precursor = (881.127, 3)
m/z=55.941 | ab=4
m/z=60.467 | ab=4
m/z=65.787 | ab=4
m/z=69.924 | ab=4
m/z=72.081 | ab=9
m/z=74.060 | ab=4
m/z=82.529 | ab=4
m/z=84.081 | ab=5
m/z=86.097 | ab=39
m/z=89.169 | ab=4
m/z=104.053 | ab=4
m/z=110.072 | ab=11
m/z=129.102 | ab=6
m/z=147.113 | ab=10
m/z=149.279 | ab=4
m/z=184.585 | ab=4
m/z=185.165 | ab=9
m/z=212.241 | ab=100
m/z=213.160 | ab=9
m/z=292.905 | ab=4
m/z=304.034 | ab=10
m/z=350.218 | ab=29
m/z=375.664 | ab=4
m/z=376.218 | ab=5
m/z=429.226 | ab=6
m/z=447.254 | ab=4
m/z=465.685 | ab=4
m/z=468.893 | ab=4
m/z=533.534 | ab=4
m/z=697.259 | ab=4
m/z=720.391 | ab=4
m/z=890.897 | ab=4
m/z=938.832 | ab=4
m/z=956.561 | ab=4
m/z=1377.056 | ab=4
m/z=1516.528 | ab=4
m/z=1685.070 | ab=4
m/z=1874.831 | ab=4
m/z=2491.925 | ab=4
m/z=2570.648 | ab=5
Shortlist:
1. VIHDNFTIIEGLMTTVHATTATQK, 90%
PTMs: none
Monoisotopic mass: 2640.3581 Da
Cleavages seen: 7 of 23
Protein's organism: Cryptococcus neoformans
Precursor neutral mass: 2640.359 Da
Fragment matches: 72.081 -> imm(V) | 74.060 -> y1++ | 84.081 -> imm(K-NH3) | 86.097 -> imm(L/I) | 104.053 -> imm(M) | 110.072 -> imm(H) | 129.102 -> y1-H2O | 147.113 -> y1 | 185.165 -> a2 | 213.160 -> b2 | 350.218 -> b3 | 376.218 -> y3 | 429.226 -> y8++ | 447.254 -> y4 | 720.391 -> y7

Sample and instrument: Species sampled: Cryptococcus neoformans VNI. Sample details: strain: clinical isolate 2807 (VNI); material: cytoplasmic protein extract of yeast cells; medium: minimal medium. Proteins were digested with trypsin. Measurements were performed with Q Exactive HF as the instrument.